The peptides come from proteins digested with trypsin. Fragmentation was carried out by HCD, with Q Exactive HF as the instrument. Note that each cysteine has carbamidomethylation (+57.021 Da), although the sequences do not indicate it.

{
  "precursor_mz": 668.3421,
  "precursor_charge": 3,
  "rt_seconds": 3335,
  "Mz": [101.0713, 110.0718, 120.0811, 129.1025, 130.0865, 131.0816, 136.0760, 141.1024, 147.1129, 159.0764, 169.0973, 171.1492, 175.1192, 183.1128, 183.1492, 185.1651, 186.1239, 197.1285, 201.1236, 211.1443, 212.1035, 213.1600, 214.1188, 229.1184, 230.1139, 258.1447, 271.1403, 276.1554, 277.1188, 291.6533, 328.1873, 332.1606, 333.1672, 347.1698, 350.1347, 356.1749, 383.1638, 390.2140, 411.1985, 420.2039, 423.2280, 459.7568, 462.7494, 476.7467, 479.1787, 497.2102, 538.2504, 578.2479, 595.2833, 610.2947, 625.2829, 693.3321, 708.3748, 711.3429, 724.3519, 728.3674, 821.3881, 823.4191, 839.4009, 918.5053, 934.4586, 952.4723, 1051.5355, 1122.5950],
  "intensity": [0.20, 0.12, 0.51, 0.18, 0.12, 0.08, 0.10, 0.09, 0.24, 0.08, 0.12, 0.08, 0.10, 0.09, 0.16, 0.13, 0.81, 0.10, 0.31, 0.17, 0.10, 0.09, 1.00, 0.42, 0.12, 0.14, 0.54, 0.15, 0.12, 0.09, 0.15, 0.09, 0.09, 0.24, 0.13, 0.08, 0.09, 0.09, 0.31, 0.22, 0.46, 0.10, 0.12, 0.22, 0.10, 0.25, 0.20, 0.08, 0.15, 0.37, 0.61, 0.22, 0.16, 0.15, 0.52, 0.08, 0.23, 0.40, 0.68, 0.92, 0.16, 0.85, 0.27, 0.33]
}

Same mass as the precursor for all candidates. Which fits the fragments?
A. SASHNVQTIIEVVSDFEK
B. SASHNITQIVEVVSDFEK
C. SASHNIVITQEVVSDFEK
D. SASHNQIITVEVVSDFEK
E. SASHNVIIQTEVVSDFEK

Option B: SASHNITQIVEVVSDFEK.

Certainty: 99%
Annotated peaks: 147.1129 y1, 276.1554 y2, 423.2280 y3, 538.2504 y4, 625.2829 y5, 724.3519 y6, 823.4191 y7, 159.0764 b2, 383.1638 b4, 497.2102 b5, 610.2947 b6, 711.3429 b7, 356.1749 b7^2, 839.4009 b8, 420.2039 b8^2, 476.7467 b9^2, 129.1025 y1-H2O, 130.0865 y1-NH3, 258.1447 y2-H2O, 693.3321 b7-H2O, 347.1698 b7-H2O^2, 821.3881 b8-H2O, 411.1985 b8-H2O^2, 131.0816 a2, 185.1651 IV-CO internal, 201.1236 VE-CO internal, 212.1035 TQ-H2O internal, 213.1600 IV internal, 229.1184 VE internal, 230.1139 TQ internal, 277.1188 FE internal, 328.1873 VEV internal, 350.1347 SDF internal, 479.1787 SDFE internal, 101.0713 immonium Q, 110.0718 immonium H, 120.0811 immonium F